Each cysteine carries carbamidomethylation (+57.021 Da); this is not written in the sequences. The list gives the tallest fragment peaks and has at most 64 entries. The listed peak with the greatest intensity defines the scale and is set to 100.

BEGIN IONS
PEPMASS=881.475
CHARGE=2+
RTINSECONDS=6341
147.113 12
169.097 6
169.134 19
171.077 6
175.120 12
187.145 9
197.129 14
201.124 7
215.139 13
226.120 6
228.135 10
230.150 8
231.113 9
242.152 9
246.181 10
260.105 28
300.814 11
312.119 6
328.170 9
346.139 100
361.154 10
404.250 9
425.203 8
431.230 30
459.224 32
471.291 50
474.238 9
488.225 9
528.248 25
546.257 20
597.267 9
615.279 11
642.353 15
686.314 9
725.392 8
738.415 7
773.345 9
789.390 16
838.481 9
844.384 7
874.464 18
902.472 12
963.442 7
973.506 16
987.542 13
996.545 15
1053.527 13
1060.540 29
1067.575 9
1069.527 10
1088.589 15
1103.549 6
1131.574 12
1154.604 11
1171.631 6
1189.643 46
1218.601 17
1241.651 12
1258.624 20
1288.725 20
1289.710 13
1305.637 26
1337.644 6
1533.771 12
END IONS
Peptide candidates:
  LTMQVTTLNENLGTVK, confident, 99%
Modified residues: none
Theoretical neutral mass: 1760.9342 Da
Organism: Rattus norvegicus
Residues whose order the peaks leave open: L1-T2, M3-Q4, N9-E10, N11-L12, G13-T14
Annotation:
147.113  y1
187.145  a2
197.129  b2-H2O
215.139  b2
246.181  y2
328.170  b3-H2O
361.154  internal-TMQ
404.250  y4
474.238  b4
874.464  y8
987.542  y9
1088.589  y10
1131.574  b10
1171.631  y11-H2O
1189.643  y11

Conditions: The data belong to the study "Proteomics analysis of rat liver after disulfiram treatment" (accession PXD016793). Organism: Rattus norvegicus. Recorded for this sample: strain: Sprague-Dawley; material: liver; treatment: none (standard diet alone); dose: 0 mg/kg body weight; medium: standard diet; time: 12 weeks. Protease used: trypsin. Spectra from Q Exactive, fragmentation method HCD.